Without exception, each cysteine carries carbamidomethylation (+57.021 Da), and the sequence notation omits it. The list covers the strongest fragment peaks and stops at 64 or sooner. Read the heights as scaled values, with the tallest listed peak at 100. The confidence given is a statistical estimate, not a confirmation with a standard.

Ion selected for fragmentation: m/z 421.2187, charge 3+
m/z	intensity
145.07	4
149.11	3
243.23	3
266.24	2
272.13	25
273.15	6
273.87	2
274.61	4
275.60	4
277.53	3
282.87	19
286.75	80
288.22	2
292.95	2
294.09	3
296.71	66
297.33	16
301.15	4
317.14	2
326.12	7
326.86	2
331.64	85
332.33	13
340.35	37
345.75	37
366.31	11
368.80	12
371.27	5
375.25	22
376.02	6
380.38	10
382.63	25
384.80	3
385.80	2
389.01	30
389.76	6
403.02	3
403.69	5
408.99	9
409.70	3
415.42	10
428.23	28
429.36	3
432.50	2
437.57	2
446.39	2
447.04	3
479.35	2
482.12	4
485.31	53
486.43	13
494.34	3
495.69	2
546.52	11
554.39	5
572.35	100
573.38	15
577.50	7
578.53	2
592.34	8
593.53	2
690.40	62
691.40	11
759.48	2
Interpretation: GLRS(+79.97)PVSGGVPR
Confidence: near certain, 99%
Could also be: -
Mods: phosphorylation on S4; Molecular formula: C50H89N18O18P; Theoretical neutral mass: 1260.6340 Da; Mass error: +0.2 ppm; Explained intensity: 61%; Bond coverage: 7 of 11; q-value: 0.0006; Observed mass: 1260.634 Da
Peak annotations: 272.13 y2 | 371.27 y3 | 428.23 y4 | 485.31 y5 | 572.35 y6 | 286.75 y6++ | 384.80 y8++ | 546.52 y10++ | 494.34 b4 | 690.40 b6 | 345.75 b6++ | 446.39 b9++ | 592.34 b6-H3PO4 | 340.35 b7-H3PO4++ | 380.38 b7-H2O++ | 368.80 b8-H3PO4++ | 408.99 b8-H2O++ | 447.04 b10-H3PO4++ | 389.01 parent-H3PO4+++ | 415.42 parent-H2O+++ | 429.36 y4 isotope | 486.43 y5 isotope | 573.38 y6 isotope | 593.53 b6-H3PO4 isotope | 691.40 b6 isotope

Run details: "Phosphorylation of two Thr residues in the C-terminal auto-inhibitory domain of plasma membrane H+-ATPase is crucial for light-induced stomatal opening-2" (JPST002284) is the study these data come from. Sample species: Arabidopsis thaliana. Guard cell protoplasts, TCA precipitation, urea lysis, reduction/alkylation, Lys-C/trypsin digestion, HAMMOC titania phosphopeptide enrichment, nanoLC C18 (80 min gradient), LTQ-Orbitrap DDA. The sample: material: guard cell protoplasts; extract: phosphopeptide enrichment (HAMMOC titania). Digestion of the proteins employed trypsin. The spectra were recorded on LTQ Orbitrap. The fragment scans are low resolution (about ±0.5 m/z).